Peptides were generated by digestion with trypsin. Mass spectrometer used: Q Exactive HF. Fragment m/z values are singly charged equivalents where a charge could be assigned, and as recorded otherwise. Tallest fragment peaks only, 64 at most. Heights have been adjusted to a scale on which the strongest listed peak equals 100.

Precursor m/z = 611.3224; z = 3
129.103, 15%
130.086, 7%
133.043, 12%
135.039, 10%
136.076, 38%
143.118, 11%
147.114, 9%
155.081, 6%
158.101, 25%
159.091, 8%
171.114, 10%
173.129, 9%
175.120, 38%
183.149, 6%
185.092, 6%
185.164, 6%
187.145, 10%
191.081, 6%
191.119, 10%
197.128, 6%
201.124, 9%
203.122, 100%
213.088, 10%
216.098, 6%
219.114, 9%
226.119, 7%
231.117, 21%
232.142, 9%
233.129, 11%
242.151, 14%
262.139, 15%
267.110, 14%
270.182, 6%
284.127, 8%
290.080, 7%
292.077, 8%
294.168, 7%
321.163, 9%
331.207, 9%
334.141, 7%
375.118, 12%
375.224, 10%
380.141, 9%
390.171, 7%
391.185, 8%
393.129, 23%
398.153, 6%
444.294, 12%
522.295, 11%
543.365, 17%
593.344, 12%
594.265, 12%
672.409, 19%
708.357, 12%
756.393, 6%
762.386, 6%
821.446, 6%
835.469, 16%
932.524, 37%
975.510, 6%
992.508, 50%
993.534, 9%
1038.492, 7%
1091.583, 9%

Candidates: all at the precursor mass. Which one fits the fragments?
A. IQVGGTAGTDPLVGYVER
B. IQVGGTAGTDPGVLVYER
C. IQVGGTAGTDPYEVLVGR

The answer is IQVGGTAGTDPYEVLVGR, option C.

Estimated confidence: confident, 99%
Peak assignments: 175.120 y1+, 232.142 y2+, 331.207 y3+, 444.294 y4+, 543.365 y5+, 672.409 y6+, 835.469 y7+, 932.524 y8+, 242.151 b2+, 216.098 internal GGT, 270.182 internal LVG, 136.076 imm(Y)